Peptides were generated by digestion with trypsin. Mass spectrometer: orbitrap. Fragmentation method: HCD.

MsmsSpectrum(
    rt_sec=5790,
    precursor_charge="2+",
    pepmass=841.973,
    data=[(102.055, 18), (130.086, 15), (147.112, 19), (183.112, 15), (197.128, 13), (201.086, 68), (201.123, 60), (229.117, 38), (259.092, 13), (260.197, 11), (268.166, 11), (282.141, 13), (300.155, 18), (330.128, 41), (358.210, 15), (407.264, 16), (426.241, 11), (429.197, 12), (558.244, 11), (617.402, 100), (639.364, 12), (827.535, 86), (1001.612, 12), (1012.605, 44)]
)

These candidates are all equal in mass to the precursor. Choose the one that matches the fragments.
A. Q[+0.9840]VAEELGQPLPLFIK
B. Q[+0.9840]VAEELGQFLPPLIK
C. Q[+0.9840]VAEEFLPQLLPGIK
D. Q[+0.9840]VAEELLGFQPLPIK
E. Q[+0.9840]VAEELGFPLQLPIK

The answer is A. The b and y ions that match come to 10 for A, 8 for B, 6 for C, 7 for D and 7 for E.

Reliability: 0.98
Peaks accounted for: [(102.055, "a1"), (130.086, "y1-NH3"), (147.112, "y1"), (201.086, "internal-AE"), (201.123, "a2"), (229.117, "b2"), (259.092, "internal-EE"), (260.197, "y2"), (282.141, "b3-H2O"), (300.155, "b3"), (330.128, "internal-AEE"), (358.210, "internal-PLF"), (407.264, "y3"), (429.197, "b4"), (558.244, "b5"), (617.402, "y5"), (827.535, "y7"), (1012.605, "y9")]